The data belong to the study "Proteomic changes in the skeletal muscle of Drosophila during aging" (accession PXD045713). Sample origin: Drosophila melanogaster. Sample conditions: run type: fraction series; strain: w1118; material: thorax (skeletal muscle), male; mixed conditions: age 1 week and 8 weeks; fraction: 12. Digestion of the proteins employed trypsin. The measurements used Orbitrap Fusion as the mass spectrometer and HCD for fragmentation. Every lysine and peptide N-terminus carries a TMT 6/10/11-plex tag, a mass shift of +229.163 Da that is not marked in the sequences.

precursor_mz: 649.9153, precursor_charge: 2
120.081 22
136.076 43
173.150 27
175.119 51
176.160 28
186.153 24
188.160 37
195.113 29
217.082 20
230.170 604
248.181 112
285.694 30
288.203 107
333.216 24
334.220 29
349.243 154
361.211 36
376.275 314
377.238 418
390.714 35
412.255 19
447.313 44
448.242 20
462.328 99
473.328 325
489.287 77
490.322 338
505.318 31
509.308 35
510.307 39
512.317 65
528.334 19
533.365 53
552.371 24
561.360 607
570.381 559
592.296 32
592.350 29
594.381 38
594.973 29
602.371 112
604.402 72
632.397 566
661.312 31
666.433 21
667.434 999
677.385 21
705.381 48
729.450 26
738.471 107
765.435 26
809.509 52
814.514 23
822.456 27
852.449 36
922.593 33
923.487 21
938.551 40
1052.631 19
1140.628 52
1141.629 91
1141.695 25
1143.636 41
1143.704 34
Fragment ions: [(667.434, "y4"), (561.360, "b3"), (230.170, "intact tag"), (632.397, "b4"), (570.381, "y3"), (377.238, "b1"), (490.322, "b2"), (473.328, "y2"), (376.275, "y1"), (349.243, "a1"), (738.471, "y5"), (462.328, "a2"), (604.402, "a4"), (533.365, "a3"), (809.509, "y6"), (922.593, "y7"), (334.220, "y4^2"), (195.113, "internal PP"), (729.450, "b5"), (552.371, "y3-H2O"), (120.081, "immonium F")]
Match: FIAAPPPK
Estimated confidence: 99%
Mods: only the fixed ones | Elemental formula: C58[13C]8H105N11[15N]2O13 | Calculated monoisotopic mass: 1297.8164 Da | Mass error: -0.3 ppm | Matched intensity: 76% | Bond coverage: 7 of 7 | Protein: La-related protein 1 (larp, Q9VAW5) | Position in protein: 258-265